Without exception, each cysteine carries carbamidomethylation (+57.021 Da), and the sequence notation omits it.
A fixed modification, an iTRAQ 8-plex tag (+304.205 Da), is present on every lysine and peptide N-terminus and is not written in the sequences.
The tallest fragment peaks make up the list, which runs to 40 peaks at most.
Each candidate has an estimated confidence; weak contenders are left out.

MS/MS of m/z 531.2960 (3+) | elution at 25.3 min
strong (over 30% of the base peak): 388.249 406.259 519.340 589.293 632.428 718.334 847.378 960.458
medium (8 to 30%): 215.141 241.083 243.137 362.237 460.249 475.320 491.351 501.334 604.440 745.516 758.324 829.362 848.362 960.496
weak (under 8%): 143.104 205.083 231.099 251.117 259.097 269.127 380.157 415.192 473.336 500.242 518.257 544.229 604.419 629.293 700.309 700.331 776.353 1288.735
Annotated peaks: 205.083 y2, 460.249 y4, 589.293 y5, 718.334 y6, 847.378 y7, 960.458 y8, 406.259 b1, 519.340 b2, 632.428 b3, 745.516 b4, 1288.735 b8, 700.331 y6-18, 829.362 y7-18, 415.192 y7-18(2+), 501.334 b2-18, 491.351 a2, 604.440 a3, 500.242 int(ERVD)
First choice: TLILEEERVDA, 0.99
Molecular formula: C62[13C]7H118N17[15N]O24
Cleavages seen: 9 of 10
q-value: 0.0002
Organism: Arachis hypogaea
Observed mass: 1590.866 Da

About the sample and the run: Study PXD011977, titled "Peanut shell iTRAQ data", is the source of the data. Species sampled: Arachis hypogaea. Experimental condition: run type: fraction series; material: shell; extract: high-pH reversed-phase peptide fraction; itraq channels: mixed treatment conditions. Protein digestion was performed with trypsin. Spectra were acquired on TripleTOF 5600.